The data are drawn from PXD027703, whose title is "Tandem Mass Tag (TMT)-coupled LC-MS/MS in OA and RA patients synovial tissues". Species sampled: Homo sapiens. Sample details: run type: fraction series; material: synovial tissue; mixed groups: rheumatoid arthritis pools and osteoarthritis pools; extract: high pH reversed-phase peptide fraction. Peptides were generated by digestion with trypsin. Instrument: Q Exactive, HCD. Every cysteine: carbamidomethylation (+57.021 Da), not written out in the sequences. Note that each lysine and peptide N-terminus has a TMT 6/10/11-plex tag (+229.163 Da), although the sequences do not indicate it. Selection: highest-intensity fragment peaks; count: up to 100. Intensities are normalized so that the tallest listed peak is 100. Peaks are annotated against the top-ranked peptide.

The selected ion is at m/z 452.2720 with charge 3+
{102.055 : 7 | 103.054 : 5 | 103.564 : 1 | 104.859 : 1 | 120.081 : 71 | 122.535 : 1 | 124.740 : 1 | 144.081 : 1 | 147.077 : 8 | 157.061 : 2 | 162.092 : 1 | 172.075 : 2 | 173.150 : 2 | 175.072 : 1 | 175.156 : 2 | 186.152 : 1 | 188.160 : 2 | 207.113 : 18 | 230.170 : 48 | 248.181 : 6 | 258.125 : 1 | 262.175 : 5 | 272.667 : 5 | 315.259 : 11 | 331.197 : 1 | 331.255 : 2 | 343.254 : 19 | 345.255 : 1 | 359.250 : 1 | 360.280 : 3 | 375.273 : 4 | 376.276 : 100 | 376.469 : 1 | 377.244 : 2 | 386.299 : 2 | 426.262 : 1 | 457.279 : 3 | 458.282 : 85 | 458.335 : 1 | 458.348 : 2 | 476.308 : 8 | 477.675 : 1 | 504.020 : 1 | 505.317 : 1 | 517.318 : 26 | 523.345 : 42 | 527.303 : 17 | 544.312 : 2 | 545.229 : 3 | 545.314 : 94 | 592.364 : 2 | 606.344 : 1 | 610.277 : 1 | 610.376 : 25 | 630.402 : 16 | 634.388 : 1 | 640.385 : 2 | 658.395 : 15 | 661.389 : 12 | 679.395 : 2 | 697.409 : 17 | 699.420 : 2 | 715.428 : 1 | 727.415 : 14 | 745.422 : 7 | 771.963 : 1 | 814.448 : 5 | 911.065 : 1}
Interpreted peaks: 376.276 = y1 +K, 523.345 = y2 +F, 262.175 = y2²⁺, 610.376 = y3 +S, 697.409 = y4 +S, 343.254 = b1 +I, 458.282 = b2 +D, 545.314 = b3 +S, 658.395 = b4 +L, 745.422 = b5 +S, 359.250 = y1-NH3, 592.364 = y3-H2O, 679.395 = y4-H2O, 527.303 = b3-H2O, 640.385 = b4-H2O, 727.415 = b5-H2O, 814.448 = b6-H2O, 315.259 = a1, 517.318 = a3, 630.402 = a4, 147.077 = internal-SS-CO, 157.061 = internal-SS-H2O, 175.072 = internal-SS, 120.081 = imm(F), 230.170 = intact tag
Best hit: IDSLSSFK
Reliability: 99%
Calculated mass: 1353.7910 Da | Mass error: +2.4 ppm | Explained intensity: 85% | Precursor neutral mass: 1353.794 Da | Stretches of unproven order: none